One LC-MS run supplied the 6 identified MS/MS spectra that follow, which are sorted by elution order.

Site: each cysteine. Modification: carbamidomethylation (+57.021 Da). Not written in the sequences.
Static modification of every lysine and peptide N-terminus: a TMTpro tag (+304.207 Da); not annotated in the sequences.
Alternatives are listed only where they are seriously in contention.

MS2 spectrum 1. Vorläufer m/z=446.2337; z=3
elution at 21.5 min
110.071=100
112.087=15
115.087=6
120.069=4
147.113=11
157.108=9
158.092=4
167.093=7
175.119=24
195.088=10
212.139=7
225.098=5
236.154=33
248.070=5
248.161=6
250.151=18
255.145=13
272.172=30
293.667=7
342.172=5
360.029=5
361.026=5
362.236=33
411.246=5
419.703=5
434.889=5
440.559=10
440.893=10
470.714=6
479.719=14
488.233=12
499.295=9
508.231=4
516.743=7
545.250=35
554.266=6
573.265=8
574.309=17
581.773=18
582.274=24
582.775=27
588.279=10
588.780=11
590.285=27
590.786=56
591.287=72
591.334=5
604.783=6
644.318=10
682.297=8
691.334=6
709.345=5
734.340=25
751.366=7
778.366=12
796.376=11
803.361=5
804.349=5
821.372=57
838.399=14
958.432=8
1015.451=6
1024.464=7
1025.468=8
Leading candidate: GHSCYRPR (prob. 99%)
Calculated monoisotopic mass: 1335.6791 Da
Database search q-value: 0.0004
Peak labels: [(175.12, "y1+"), (272.17, "y2+"), (591.33, "y4+"), (751.37, "y5+"), (838.40, "y6+"), (419.70, "y6++"), (488.23, "y7++"), (362.24, "b1+"), (499.30, "b2+"), (250.15, "b2++"), (293.67, "b3++"), (157.11, "y1-H2O+"), (158.09, "y1-NH3+"), (255.15, "y2-NH3+"), (411.25, "y3-NH3+"), (574.31, "y4-NH3+"), (734.34, "y5-NH3+"), (821.37, "y6-NH3+"), (958.43, "y7-NH3+"), (479.72, "y7-NH3++"), (440.56, "precursor-NH3+++"), (225.10, "int(HS)"), (248.07, "int(SC)"), (110.07, "imm(H)"), (112.09, "imm(R-NH3)"), (440.89, "precursor-NH3+++ 13C")]

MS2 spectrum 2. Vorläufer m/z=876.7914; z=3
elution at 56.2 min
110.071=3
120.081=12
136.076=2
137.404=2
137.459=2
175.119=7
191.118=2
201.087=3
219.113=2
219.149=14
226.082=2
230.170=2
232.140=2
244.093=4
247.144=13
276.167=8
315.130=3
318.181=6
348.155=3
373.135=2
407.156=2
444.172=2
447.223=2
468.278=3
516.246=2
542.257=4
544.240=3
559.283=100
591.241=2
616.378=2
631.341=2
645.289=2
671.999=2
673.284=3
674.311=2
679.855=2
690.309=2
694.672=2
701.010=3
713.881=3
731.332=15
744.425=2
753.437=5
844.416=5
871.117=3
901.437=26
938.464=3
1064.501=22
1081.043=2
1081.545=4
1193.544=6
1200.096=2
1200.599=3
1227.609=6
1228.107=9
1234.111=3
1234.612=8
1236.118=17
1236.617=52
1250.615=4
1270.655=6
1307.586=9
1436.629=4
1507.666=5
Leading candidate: YYLSNQERPQYEHSVVVGR (prob. 90%)
Calculated monoisotopic mass: 2627.3417 Da
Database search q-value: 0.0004
From protein: SEC14-like protein 4 (Sec14l4, Q8R0F9)
Protein positions: 268-286
Peak labels: [(175.12, "y1+"), (232.14, "y2+"), (616.38, "y6+"), (753.44, "y7+"), (1270.66, "y11+"), (713.88, "y12++"), (1081.04, "y18++"), (468.28, "b1+"), (631.34, "b2+"), (744.43, "b3+"), (679.86, "b8++"), (938.46, "b12++"), (871.12, "precursor-NH3+++"), (110.07, "imm(H)"), (136.08, "imm(Y)"), (1081.55, "y18++ 13C")]

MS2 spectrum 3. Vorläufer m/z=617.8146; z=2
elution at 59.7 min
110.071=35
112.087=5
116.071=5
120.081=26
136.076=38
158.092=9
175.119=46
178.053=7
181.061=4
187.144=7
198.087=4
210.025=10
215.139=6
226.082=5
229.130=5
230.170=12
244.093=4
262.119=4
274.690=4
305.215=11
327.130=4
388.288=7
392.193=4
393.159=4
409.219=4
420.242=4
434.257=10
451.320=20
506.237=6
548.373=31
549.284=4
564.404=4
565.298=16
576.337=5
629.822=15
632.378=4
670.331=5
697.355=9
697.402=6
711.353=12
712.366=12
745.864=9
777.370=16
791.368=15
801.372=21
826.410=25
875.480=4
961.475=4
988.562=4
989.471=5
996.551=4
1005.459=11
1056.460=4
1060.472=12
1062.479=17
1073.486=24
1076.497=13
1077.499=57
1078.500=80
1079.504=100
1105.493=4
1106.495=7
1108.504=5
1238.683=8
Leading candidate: EMFNYAR (prob. 99%)
Calculated monoisotopic mass: 1233.6137 Da
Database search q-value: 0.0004
Peak labels: [(175.12, "y1+"), (409.22, "y3+"), (670.33, "y5+"), (801.37, "y6+"), (434.26, "b1+"), (565.30, "b2+"), (712.37, "b3+"), (826.41, "b4+"), (989.47, "b5+"), (158.09, "y1-NH3+"), (229.13, "y2-NH3+"), (392.19, "y3-NH3+"), (506.24, "y4-NH3+"), (961.48, "a5+"), (393.16, "int(MFN)"), (112.09, "imm(R-NH3)"), (120.08, "imm(F)"), (136.08, "imm(Y)"), (305.22, "intact tag")]

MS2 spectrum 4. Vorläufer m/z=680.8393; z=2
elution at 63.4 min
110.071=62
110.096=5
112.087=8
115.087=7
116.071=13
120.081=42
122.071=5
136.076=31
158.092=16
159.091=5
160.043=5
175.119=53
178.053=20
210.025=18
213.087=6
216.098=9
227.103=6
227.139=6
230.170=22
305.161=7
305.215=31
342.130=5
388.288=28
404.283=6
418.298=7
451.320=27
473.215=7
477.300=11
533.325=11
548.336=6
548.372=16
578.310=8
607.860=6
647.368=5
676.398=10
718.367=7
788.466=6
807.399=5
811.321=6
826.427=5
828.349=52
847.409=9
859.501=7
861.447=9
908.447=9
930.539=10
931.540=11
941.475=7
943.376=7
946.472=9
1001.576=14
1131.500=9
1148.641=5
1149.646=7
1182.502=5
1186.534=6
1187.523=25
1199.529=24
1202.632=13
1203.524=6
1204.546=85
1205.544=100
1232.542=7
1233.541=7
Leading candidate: LDNCTMFR (prob. 99%)
Calculated monoisotopic mass: 1359.6600 Da
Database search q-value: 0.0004
From protein: Sacsin (Sacs, Q9JLC8)
Protein positions: 2694-2701
Peak labels: [(175.12, "y1+"), (828.35, "y6+"), (943.38, "y7+"), (418.30, "b1+"), (533.33, "b2+"), (647.37, "b3+"), (807.40, "b4+"), (908.45, "b5+"), (158.09, "y1-NH3+"), (305.16, "y2-NH3+"), (811.32, "y6-NH3+"), (112.09, "imm(R-NH3)"), (120.08, "imm(F)"), (305.22, "intact tag")]

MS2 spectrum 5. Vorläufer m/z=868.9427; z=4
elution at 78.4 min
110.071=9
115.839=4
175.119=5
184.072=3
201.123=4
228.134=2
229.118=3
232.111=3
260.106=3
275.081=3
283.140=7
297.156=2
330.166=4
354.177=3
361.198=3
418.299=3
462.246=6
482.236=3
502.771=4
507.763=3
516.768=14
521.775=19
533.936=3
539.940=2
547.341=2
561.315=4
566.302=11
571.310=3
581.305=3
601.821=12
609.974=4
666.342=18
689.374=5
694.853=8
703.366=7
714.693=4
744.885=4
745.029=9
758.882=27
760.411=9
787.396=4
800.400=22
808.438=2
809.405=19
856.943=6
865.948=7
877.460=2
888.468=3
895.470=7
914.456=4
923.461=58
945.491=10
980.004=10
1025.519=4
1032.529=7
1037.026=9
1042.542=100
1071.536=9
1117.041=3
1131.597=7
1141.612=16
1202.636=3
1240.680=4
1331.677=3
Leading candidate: IESSSSHVAEGQTLDLNCVVPGQAQVTWR (prob. 99%)
Calculated monoisotopic mass: 3471.7377 Da
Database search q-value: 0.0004
From protein: Basement membrane-specific heparan sulfate proteoglycan core protein (Hspg2, E9PZ16)
Protein positions: 2155-2183
Peak labels: [(175.12, "y1+"), (361.20, "y2+"), (462.25, "y3+"), (561.32, "y4+"), (689.37, "y5+"), (760.41, "y6+"), (888.47, "y7+"), (945.49, "y8+"), (1042.54, "y9+"), (521.78, "y9++"), (1141.61, "y10+"), (571.31, "y10++"), (1240.68, "y11+"), (1071.54, "y19++"), (418.30, "b1+"), (547.34, "b2+"), (808.44, "b5+"), (895.47, "b6+"), (1032.53, "b7+"), (516.77, "b7++"), (1131.60, "b8+"), (566.30, "b8++"), (1202.64, "b9+"), (601.82, "b9++"), (1331.68, "b10+"), (666.34, "b10++"), (694.85, "b11++"), (758.88, "b12++"), (809.41, "b13++"), (865.95, "b14++"), (923.46, "b15++"), (980.00, "b16++"), (1037.03, "b17++"), (1117.04, "b18++"), (1025.52, "y9-NH3+"), (877.46, "b6-H2O+"), (507.76, "b7-H2O++"), (800.40, "b13-H2O++"), (856.94, "b14-H2O++"), (914.46, "b15-H2O++"), (201.12, "int(VT)"), (228.13, "int(LN)"), (229.12, "int(LD)"), (232.11, "int(CV-CO)"), (260.11, "int(CV)"), (275.08, "int(NC)"), (283.14, "int(PGQ)"), (330.17, "int(TLD)"), (354.18, "int(PGQA)"), (482.24, "int(PGQAQ)"), (581.31, "int(PGQAQV)"), (110.07, "imm(H)")]

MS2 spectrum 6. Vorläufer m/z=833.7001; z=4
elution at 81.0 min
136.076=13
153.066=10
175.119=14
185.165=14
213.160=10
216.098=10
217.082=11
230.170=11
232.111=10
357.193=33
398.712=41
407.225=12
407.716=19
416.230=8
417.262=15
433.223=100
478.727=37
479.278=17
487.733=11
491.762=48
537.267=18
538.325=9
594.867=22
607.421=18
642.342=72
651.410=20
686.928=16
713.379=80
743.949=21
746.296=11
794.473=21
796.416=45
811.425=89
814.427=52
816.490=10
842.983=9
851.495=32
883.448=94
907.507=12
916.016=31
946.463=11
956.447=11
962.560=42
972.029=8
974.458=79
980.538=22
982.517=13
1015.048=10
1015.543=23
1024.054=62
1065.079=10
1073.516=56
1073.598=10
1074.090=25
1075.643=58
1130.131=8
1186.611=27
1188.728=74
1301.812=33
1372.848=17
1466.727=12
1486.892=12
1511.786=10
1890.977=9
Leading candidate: SSYATCVLVSEENTNAIIIEPEKR (prob. 99%)
Calculated monoisotopic mass: 3330.7627 Da
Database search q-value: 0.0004
Peak labels: [(175.12, "y1+"), (607.42, "y2+"), (417.26, "y4++"), (962.56, "y5+"), (1075.64, "y6+"), (538.33, "y6++"), (1188.73, "y7+"), (594.87, "y7++"), (1301.81, "y8+"), (651.41, "y8++"), (1372.85, "y9+"), (686.93, "y9++"), (1486.89, "y10+"), (743.95, "y10++"), (794.47, "y11++"), (851.50, "y12++"), (916.02, "y13++"), (980.54, "y14++"), (1024.05, "y15++"), (1130.13, "y17++"), (479.28, "b2+"), (642.34, "b3+"), (713.38, "b4+"), (814.43, "b5+"), (974.46, "b6+"), (1073.52, "b7+"), (1186.61, "b8+"), (816.49, "y4-NH3+"), (842.98, "y12-NH3++"), (907.51, "y13-NH3++"), (972.03, "y14-NH3++"), (1015.05, "y15-H2O++"), (1015.54, "y15-NH3++"), (1065.08, "y16-NH3++"), (796.42, "b5-H2O+"), (956.45, "b6-H2O+"), (946.46, "a6+"), (185.17, "int(VL-CO)"), (213.16, "int(VL)"), (216.10, "int(NT)"), (217.08, "int(SE)"), (136.08, "imm(Y)")]

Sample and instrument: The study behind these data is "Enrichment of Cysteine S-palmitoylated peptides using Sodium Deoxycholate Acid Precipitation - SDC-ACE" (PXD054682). Organisms in this study: Acyrthosiphon pisum and Mus musculus. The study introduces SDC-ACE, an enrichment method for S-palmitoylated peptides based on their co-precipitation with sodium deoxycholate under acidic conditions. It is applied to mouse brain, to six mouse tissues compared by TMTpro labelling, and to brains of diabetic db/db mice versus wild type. Sample conditions: material: tissue membrane protein fraction (pooled TMT mix of six tissues); tmt channels: kidney, heart, brain, liver, brown adipose tissue, white adipose tissue (2 replicates each), tissue mixture; extract: SDC-ACE enriched de-palmitoylated peptides; method: TMTpro labelling, high pH RP fractionation, Orbitrap Exploris 480, HCD; fraction: high pH fraction 04. The peptides result from digestion with trypsin. Ion dissociation was performed by HCD.